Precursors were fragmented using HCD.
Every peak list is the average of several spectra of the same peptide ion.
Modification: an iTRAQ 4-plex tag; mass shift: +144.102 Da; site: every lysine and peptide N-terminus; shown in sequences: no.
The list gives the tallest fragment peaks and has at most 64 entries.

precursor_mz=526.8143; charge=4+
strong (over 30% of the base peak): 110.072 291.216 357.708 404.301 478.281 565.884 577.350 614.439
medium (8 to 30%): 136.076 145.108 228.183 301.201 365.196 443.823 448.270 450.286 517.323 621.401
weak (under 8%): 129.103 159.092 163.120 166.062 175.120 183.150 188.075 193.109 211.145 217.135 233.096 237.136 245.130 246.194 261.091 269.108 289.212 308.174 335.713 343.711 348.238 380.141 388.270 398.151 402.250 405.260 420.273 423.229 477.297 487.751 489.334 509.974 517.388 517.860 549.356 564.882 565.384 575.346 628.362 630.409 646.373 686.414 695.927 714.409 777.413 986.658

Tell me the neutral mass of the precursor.
With 1.00728 as the proton mass, (m/z − 1.00728) × 4 = 2103.228 Da.

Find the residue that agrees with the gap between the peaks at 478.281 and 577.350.
The spacing of 99.069 matches valine (V), whose residue mass is 99.068.

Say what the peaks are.
110.072 (H immonium); 136.076 (Y immonium); 145.108 (whole tag); 183.150 (internal-PI-CO); 211.145 (internal-PI); 217.135 (internal-PF-CO); 233.096 (internal-ME-CO); 237.136 (internal-VH); 245.130 (internal-PF); 261.091 (internal-ME); 269.108 (internal-HM); 291.216 (y1); 308.174 (b1); 357.708 (b5^2); 365.196 (b2); 380.141 (internal-HME-H2O); 398.151 (internal-HME); 404.301 (y2); 420.273 (internal-FK); 423.229 (b6^2); 443.823 (y5^2); 450.286 (a3); 478.281 (b3); 487.751 (b7^2); 509.974 (y10^3); 517.323 (internal-PFK); 517.388 (y3); 549.356 (a4); 565.884 (y7^2); 577.350 (b4); 614.439 (y4); 621.401 (y8-H2O^2); 630.409 (y8^2); 646.373 (internal-EPFK); 686.414 (a5); 695.927 (y9^2); 714.409 (b5)

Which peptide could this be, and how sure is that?
YGIVHMEPFKPIIK - secure

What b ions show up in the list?
b1, b2, b3, b4, b5, b6 and b7.

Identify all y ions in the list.
y1, y2, y3, y4, y5, y7, y8, y9 and y10.